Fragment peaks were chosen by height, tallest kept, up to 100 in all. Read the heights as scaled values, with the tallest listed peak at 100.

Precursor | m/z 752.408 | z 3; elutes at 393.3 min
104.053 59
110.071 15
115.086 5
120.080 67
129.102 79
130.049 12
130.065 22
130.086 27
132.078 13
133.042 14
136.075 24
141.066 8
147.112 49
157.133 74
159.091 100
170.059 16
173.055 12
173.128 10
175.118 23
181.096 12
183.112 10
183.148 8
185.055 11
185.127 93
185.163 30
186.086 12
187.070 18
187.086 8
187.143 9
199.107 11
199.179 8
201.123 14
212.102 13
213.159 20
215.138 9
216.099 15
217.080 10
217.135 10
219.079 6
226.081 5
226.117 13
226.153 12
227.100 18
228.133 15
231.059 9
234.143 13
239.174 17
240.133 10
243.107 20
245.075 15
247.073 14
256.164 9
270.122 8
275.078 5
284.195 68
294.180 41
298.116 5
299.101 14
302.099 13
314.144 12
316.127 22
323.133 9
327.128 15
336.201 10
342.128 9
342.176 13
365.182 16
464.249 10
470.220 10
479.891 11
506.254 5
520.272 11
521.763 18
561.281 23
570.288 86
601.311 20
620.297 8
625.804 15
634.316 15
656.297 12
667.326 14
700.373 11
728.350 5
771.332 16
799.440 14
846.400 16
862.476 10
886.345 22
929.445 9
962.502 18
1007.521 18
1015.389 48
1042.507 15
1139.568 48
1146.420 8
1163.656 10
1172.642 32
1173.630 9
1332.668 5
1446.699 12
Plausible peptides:
1. AIVLANQVNC[Carbamidomethyl]PLYVVHVMSK: 99%
Modifications: carbamidomethylation on C10
Formula: C101H167N27O27S2
Calculated mass: 2254.1966 Da
Intensity explained: 35%
Cleavages seen: 13 of 19
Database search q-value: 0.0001
Source protein: dihydropyrimidinase (TRIADDRAFT_63495, B3RL36)
Assigned peaks: 104.053: imm. M, 110.071: imm. H, 129.102: y(1)-H2O, 130.086: y(1)-NH3, 133.042: imm. C(cam), 136.075: imm. Y, 147.112: y(1), 157.133: a(2), 185.127: b(2), 234.143: y(2), 284.195: b(3), 314.144: int. ANQ, 336.201: int. VVH, 342.176: y(6)-NH3^2, 365.182: y(3), 464.249: y(4), 601.311: y(5), 700.373: y(6), 799.440: y(7), 962.502: y(8), 1172.642: y(10), 1332.668: y(11), 1446.699: y(12)

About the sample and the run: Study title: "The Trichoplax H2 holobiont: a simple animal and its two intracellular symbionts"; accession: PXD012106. Organism: Trichoplax sp. H2. Conditions of this sample: material: whole animals. Digestion protease: trypsin. The measurements used Q Exactive as the mass spectrometer and HCD for fragmentation.